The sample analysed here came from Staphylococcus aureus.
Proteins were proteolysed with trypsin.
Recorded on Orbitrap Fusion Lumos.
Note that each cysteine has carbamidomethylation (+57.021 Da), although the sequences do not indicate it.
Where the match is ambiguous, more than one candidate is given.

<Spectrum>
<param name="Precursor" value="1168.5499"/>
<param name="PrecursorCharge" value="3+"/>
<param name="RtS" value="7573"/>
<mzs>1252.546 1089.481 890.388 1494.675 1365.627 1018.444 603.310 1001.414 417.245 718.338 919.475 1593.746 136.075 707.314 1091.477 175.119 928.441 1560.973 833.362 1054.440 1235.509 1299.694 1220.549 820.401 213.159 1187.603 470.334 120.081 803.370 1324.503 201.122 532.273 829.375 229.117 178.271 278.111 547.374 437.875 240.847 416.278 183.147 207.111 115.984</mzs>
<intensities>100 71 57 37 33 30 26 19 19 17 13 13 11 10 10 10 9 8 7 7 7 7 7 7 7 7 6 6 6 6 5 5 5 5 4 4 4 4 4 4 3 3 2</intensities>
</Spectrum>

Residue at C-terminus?
Arginine (R).

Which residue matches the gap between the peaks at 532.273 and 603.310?
Subtraction gives 71.037, which matches the residue mass of alanine (A) (71.037).

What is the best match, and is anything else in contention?
#1 IAMNYNIVGTVQNVDDYVEIYAQGDDADIER (secure, 99%)

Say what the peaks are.
mz,ion
136.075,imm Y
175.119,y1
201.122,int. TV
213.159,int. IV
229.117,int. VE
278.111,int. NY
417.245,y3
532.273,y4
603.310,y5
707.314,b6
718.338,y6
803.370,b7-NH3
820.401,b7
833.362,y7
890.388,y8
919.475,b8
1001.414,y9-NH3
1018.444,y9
1089.481,y10
1091.477,y19-H2O^2
1235.509,y11-NH3
1252.546,y11
1365.627,y12
1494.675,y13
1593.746,y14

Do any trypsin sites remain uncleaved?
Zero.

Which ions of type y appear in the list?
y1, y3, y4, y5, y6, y7, y8, y9, y10, y11, y12, y13 and y14.

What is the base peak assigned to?
mz=1252.546; ion=y11; description=the last 11 residues (YAQGDDADIER), charge 1+